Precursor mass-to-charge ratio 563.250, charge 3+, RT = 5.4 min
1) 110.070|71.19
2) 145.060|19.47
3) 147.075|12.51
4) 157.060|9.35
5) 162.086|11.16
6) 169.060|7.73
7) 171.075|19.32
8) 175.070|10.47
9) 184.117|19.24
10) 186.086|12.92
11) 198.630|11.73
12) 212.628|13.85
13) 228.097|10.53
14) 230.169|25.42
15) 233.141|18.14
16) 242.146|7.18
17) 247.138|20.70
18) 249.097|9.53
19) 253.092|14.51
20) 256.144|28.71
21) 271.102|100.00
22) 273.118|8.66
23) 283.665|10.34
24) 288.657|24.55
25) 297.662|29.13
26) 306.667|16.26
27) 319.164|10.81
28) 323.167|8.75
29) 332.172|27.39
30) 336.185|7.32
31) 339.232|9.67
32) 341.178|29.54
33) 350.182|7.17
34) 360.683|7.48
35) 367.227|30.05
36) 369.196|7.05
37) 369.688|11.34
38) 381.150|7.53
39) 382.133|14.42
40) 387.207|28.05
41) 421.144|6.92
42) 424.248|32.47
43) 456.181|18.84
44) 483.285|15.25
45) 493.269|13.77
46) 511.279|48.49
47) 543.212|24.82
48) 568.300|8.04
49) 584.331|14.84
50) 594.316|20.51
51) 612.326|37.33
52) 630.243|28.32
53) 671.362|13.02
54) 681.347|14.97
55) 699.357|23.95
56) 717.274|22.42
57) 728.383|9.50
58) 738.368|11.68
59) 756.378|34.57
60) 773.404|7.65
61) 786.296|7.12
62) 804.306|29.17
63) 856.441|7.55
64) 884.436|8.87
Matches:
1. [TMT6plex]-HGSTSGQSSSSGQHD: 0.99
PTMs: a TMT 6/10/11-plex tag on the N-terminus
Chemical formula: C62[13C]4H103N22[15N]O29
Theoretical neutral mass: 1686.7397 Da
Matched intensity: 79%
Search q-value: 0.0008
Measured neutral mass: 1686.728 Da
Residues whose order the peaks leave open: G12-Q13, H14-D15
Ions assigned:
immonium H 110.070
int(GS) 145.060
int(SS-CO) 147.075
int(SS-H2O) 157.060
int(SS) 175.070
b1++ 184.117
int(GQ) 186.086
b2++ 212.628
cleaved tag 230.169
b3-H2O++ 247.138
y2-H2O 253.092
b3++ 256.144
y2 271.102
int(SGQ) 273.118
b4-H2O++ 297.662
b4++ 306.667
a1 339.232
b5-H2O++ 341.178
b5++ 350.182
b1 367.227
b6-H2O++ 369.688
y3-H2O 381.150
y3-NH3 382.133
b2 424.248
y4 456.181
a3 483.285
b3-H2O 493.269
b3 511.279
y5 543.212
a4 584.331
b4-H2O 594.316
b4 612.326
y6 630.243
a5 671.362
b5-H2O 681.347
b5 699.357
y7 717.274
a6 728.383
b6-H2O 738.368
b6 756.378
y8-H2O 786.296
y8 804.306
a7 856.441
b7 884.436

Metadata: The sample was digested using trypsin. Fragmentation: HCD.